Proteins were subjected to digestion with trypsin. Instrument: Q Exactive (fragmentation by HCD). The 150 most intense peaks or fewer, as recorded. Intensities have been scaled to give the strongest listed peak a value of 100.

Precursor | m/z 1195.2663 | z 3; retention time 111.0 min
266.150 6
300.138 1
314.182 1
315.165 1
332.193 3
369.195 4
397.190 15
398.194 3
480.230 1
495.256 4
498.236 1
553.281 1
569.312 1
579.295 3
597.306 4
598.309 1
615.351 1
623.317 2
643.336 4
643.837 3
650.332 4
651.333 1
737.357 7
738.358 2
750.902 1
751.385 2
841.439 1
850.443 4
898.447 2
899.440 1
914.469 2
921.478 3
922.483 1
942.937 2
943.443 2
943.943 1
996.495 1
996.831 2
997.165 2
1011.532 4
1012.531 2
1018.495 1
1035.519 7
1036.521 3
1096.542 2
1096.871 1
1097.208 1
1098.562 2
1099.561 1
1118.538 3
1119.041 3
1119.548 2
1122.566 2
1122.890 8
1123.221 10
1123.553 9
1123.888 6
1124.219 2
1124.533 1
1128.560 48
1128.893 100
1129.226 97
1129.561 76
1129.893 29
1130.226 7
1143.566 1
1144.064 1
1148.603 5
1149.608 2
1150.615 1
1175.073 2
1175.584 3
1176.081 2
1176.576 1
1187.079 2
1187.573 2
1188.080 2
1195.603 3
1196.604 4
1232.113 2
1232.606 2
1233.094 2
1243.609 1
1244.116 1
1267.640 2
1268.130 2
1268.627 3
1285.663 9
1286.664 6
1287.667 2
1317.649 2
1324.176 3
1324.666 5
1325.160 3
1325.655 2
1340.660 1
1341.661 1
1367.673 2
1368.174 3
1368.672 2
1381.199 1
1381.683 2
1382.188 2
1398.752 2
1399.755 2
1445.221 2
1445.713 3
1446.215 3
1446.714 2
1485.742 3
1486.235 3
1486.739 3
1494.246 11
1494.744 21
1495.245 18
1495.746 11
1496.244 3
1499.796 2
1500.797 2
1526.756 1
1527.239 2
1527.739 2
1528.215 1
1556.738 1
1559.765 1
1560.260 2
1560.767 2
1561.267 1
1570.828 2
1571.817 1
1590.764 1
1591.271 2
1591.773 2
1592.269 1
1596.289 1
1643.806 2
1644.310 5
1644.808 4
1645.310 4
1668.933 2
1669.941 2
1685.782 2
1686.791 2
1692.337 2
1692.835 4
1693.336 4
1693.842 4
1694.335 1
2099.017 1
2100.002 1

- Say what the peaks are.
  332.193: y3, 495.256: y4, 623.317: y5, 737.357: y6, 921.478: y8, 1035.519: y9, 1148.603: y10, 1285.663: y11, 643.336: y11^2+, 1398.752: y12, 1499.796: y13, 1570.828: y14, 914.469: y16^2+, 1143.566: y21^2+, 1187.079: y22^2+, 1243.609: y23^2+, 1494.246: y28^2+, 1559.765: y29^2+, 1643.806: y31^2+, 1692.337: y32^2+, 1128.560: y32^3+, 597.306: b6, 751.385: b8, 850.443: b9, 1098.562: b11, 1367.673: b27^2+, 314.182: y3-H2O, 315.165: y3-NH3, 1018.495: y9-NH3, 841.439: y15-NH3^2+, 1485.742: y28-NH3^2+, 579.295: b6-H2O, 569.312: a6, 266.150: int PPA, 300.138: int PAM, 397.190: int PPAM, 553.281: int PAMPGV, 615.351: int PGVTFL, 398.194: int PPAM isotope, 598.309: b6 isotope, 643.837: y11^2+ isotope, 738.358: y6 isotope, 922.483: y8 isotope, 1036.521: y9 isotope, 1099.561: b11 isotope, 1128.893: y32^3+ isotope, 1129.226: y32^3+ 2nd isotope, 1129.561: y32^3+ 3rd isotope, 1144.064: y21^2+ isotope, 1149.608: y10 isotope, 1150.615: y10 2nd isotope, 1187.573: y22^2+ isotope, 1188.080: y22^2+ 2nd isotope, 1244.116: y23^2+ isotope, 1286.664: y11 isotope, 1287.667: y11 2nd isotope, 1368.174: b27^2+ isotope, 1368.672: b27^2+ 2nd isotope, 1399.755: y12 isotope, 1486.235: y28-NH3^2+ isotope, 1486.739: y28-NH3^2+ 2nd isotope, 1494.744: y28^2+ isotope, 1495.245: y28^2+ 2nd isotope, 1495.746: y28^2+ 3rd isotope, 1500.797: y13 isotope, 1560.260: y29^2+ isotope, 1560.767: y29^2+ 2nd isotope, 1561.267: y29^2+ 3rd isotope, 1644.310: y31^2+ isotope, 1644.808: y31^2+ 2nd isotope, 1645.310: y31^2+ 3rd isotope, 1692.835: y32^2+ isotope, 1693.336: y32^2+ 2nd isotope, 1693.842: y32^2+ 3rd isotope

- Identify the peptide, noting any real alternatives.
  TVPPAMPGVTFLSGGQSEEQATIHLNAINQYQGK
Est. probability: 99%
Next best: none in contention